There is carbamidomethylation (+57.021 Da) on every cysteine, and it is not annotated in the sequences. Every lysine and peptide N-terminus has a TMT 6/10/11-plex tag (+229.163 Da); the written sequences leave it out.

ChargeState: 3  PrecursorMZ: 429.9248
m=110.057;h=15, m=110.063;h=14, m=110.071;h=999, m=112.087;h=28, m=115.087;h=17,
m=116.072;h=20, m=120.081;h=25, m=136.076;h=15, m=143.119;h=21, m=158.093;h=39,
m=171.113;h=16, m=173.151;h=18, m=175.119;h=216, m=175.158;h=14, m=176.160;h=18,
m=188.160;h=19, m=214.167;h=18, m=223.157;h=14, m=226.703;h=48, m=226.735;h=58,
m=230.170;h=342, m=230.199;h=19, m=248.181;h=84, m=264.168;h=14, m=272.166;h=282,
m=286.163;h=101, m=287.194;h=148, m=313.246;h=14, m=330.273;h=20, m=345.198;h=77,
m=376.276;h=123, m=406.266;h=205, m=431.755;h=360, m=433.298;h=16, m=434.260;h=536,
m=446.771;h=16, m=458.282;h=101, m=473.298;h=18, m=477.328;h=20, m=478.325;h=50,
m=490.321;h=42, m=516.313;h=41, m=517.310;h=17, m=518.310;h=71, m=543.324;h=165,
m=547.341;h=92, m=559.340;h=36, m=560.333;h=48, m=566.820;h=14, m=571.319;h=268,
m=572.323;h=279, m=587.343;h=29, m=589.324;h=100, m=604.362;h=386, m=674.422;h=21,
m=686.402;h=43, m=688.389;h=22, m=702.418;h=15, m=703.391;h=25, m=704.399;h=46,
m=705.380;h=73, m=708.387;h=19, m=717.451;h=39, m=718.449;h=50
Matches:
#1 GFHIGGNK, 0.90
Formula: C53[13C]8H96N14[15N]2O14
Monoisotopic mass: 1286.7501 Da
Share of listed intensity explained: 58%
Bonds covered: 7 of 7
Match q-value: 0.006
Residues the ladder does not order: none
Annotation: 110.07 = Imm-H, 434.26 = b2, 604.36 = y4, 230.17 = whole tag, 571.32 = b3, 406.27 = a2, 543.32 = a3, 287.19 = b1, 376.28 = y1, 286.16 = b3++, 547.34 = y3, 490.32 = y2, 717.45 = y5, 120.08 = Imm-F, 143.12 = int. IG-CO, 473.30 = y2-NH3, 171.11 = int. IG

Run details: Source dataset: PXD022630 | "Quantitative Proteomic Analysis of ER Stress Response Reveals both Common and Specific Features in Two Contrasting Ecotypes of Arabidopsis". The analysed material came from Arabidopsis thaliana. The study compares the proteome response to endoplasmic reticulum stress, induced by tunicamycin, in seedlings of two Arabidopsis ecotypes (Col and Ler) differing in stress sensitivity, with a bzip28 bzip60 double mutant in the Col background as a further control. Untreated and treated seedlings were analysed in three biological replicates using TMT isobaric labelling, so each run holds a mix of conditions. Conditions of this sample: material: whole seedlings. Protein digestion was performed with trypsin. Which instrument and fragmentation? Q Exactive and HCD.